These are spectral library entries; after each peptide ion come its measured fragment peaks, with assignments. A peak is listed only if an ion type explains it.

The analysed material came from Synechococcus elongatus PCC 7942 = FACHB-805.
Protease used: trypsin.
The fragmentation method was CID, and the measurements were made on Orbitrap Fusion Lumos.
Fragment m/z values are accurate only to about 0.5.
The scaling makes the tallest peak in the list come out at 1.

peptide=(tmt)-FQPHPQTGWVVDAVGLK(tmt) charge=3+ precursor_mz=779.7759
376.30	0.23 <y1>
483.02	0.10 <b6(2+)>
489.50	0.18 <y2>
490.52	0.05 <y2 isotope>
505.37	0.07 <b2>
533.52	0.09 <b7(2+)>
546.41	0.91 <y3>
547.50	0.24 <y3 isotope>
561.73	0.07 <b8(2+)>
645.51	0.35 <y4>
646.50	0.17 <y4 isotope>
655.02	0.24 <b9(2+)>
704.62	0.73 <b10(2+)>
716.53	0.33 <y5>
717.63	0.11 <y5 isotope>
739.47	0.49 <b4>
740.42	0.20 <b4 isotope>
754.13	0.45 <b11(2+)>
800.15	0.29 <y13(2+)>
811.66	0.55 <b12(2+)>
831.55	0.32 <y6>
832.62	0.12 <y6 isotope>
847.17	0.83 <b13(2+)>
896.70	1.00 <b14(2+)>
924.98	0.16 <b15(2+)>
930.59	0.34 <y7>
931.65	0.21 <y7 isotope>
1029.74	0.12 <y8>
1030.76	0.06 <y8 isotope>
1272.89	0.06 <y10>
Confidence: 99%

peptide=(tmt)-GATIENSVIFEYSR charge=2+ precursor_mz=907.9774
330.27	0.10 <a2>
358.22	0.13 <b2>
408.33	0.09 <y3-NH3>
425.20	0.32 <y3>
459.30	0.43 <b3>
544.39	0.11 <a4>
554.34	0.18 <b4-H2O or y4>
572.40	0.30 <b4>
573.41	0.11 <b4 isotope>
673.49	0.11 <a5>
684.42	0.13 <y5-NH3 or b5-NH3>
701.43	0.91 <b5 or y5>
814.45	0.32 <y6>
815.47	0.42 <b6>
816.49	0.15 <b6 isotope>
884.53	0.28 <b7-H2O>
898.90	0.75 <parent-H2O(2+)>
983.59	0.21 <b8-H2O>
1000.49	0.23 <y8>
1001.57	0.62 <b8>
1002.57	0.32 <b8 isotope>
1097.71	0.12 <b9-NH3>
1114.61	1.00 <y9>
1115.64	0.50 <y9 isotope>
1243.60	0.54 <y10>
1244.63	0.30 <y10 isotope>
1261.73	0.19 <b10>
1262.78	0.14 <b10 isotope>
1356.69	0.22 <y11>
1357.84	0.14 <y11 isotope>
1390.84	0.27 <b11>
1391.72	0.21 <b11 isotope>
1457.77	0.25 <y12>
1458.73	0.19 <y12 isotope>
1528.78	0.12 <y13>
1529.83	0.10 <y13 isotope>
1640.82	0.09 <b13>
Confidence: 99%

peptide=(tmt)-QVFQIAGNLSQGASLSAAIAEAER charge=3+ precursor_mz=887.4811
375.26	0.22 <y3>
504.34	0.55 <y4>
575.37	0.64 <y5>
576.39	0.24 <y5 isotope>
688.46	0.39 <y6>
689.49	0.15 <y6 isotope>
732.56	0.19 <b4>
737.15	0.57 <b12(2+)>
759.40	0.50 <y7>
760.46	0.26 <y7 isotope>
772.68	0.50 <b13(2+)>
807.19	0.38 <b14-H2O(2+)>
816.32	0.20 <b14(2+)>
830.53	0.45 <y8>
831.56	0.25 <y8 isotope>
845.60	0.32 <b5>
846.65	0.16 <b5 isotope>
863.81	0.66 <b15-H2O(2+)>
872.81	0.24 <b15(2+)>
915.94	0.22 <b16(2+)>
917.59	0.90 <y9>
918.62	0.34 <y9 isotope>
942.75	0.52 <b17-H2O(2+)>
987.33	0.93 <b18(2+)>
1030.62	0.20 <y10>
1043.87	1.00 <b19(2+)>
1079.39	0.97 <b20(2+)>
1117.63	0.26 <y11>
1179.49	0.25 <b22(2+)>
1200.79	0.27 <b9>
1201.84	0.19 <b9 isotope>
1245.70	0.15 <y13>
Confidence: 99%

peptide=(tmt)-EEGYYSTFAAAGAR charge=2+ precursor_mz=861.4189
359.16	0.18 <b1>
471.23	0.15 <b2-NH3>
488.20	0.44 <b2>
545.23	0.20 <b3>
680.30	0.17 <a4>
708.36	0.31 <b4>
709.31	0.13 <b4 isotope>
764.37	0.15 <y8>
833.47	1.00 <y9-H2O>
843.48	0.57 <a5>
852.49	0.79 <parent-H2O(2+)>
871.36	0.16 <b5>
958.43	0.15 <b6>
1014.45	0.41 <y10>
1015.43	0.22 <y10 isotope>
1059.38	0.13 <b7>
1234.51	0.46 <y12>
1235.64	0.32 <y12 isotope>
1277.65	0.12 <b9>
1363.60	0.26 <y13>
1364.59	0.27 <y13 isotope>
1547.74	0.13 <b13>
Confidence: 99%